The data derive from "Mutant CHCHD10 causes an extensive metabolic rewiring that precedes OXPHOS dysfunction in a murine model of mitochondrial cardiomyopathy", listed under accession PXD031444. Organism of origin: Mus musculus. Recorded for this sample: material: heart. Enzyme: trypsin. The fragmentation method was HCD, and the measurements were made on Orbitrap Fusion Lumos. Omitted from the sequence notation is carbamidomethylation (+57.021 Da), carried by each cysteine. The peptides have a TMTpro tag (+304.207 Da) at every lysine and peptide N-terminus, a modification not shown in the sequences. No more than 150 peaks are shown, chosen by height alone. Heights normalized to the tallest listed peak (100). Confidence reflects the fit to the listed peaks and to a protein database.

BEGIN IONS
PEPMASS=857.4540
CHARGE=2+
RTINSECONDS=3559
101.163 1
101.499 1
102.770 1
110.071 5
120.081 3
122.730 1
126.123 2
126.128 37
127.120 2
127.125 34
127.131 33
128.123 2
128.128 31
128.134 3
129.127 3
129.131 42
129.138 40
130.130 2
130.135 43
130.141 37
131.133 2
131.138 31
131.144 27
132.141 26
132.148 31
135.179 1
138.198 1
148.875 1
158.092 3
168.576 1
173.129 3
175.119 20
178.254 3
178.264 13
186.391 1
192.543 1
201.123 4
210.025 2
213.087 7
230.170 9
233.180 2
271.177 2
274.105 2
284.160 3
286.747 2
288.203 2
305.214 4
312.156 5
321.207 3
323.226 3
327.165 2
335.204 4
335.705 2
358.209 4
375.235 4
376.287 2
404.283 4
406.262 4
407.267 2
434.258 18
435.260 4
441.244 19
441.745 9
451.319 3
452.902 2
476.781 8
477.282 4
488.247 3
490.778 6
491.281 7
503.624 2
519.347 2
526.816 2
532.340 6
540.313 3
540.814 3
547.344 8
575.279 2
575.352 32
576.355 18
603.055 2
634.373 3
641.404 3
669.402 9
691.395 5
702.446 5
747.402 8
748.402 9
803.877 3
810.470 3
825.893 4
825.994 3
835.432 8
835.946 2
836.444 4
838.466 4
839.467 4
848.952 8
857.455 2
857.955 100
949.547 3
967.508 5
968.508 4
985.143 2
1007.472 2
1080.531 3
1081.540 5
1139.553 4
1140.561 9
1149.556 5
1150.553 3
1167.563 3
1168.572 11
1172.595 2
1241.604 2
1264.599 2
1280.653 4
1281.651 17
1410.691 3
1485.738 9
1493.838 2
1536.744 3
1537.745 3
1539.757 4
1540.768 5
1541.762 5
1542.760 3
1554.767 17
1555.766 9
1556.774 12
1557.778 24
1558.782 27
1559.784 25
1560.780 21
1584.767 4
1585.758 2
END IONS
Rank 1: EISGFEGDTVSLR
Conf.: confident, 99%
Theoretical neutral mass: 1712.8906 Da; Backbone bonds with an ion: 10 of 12; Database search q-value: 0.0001; Protein match: CMRF35-like molecule 9 (Cd300lg, Q1ERP8); Taxon: Mus musculus
Peak assignments: immonium F 120.08 | tag reporter 126.12 | tag reporter 126.13 | tag reporter 127.12 | tag reporter 127.13 | tag reporter 127.13 | tag reporter 128.12 | tag reporter 128.13 | tag reporter 128.13 | tag reporter 129.13 | tag reporter 129.13 | tag reporter 129.14 | tag reporter 130.13 | tag reporter 130.14 | tag reporter 130.14 | tag reporter 131.13 | tag reporter 131.14 | tag reporter 131.14 | tag reporter 132.14 | tag reporter 132.15 | y1-NH3 158.09 | y1 175.12 | y2-NH3 271.18 | GDT internal 274.11 | y2 288.20 | intact tag 305.21 | y3-NH3 358.21 | y3 375.24 | a1 406.26 | a1 M+1 407.27 | b1 434.26 | b1 M+1 435.26 | a2 519.35 | b2 547.34 | y11-H2O²⁺ 575.28 | y5 575.35 | y5 M+1 576.36 | b3 634.37 | b4 691.40 | y7 747.40 | a5 810.47 | b5 838.47 | p²⁺ 857.46 | b6 967.51 | b6 M+1 968.51 | y10 1080.53 | b8 1139.55 | y11-H2O 1149.56 | y11-H2O M+1 1150.55 | y11 1167.56 | y12 1280.65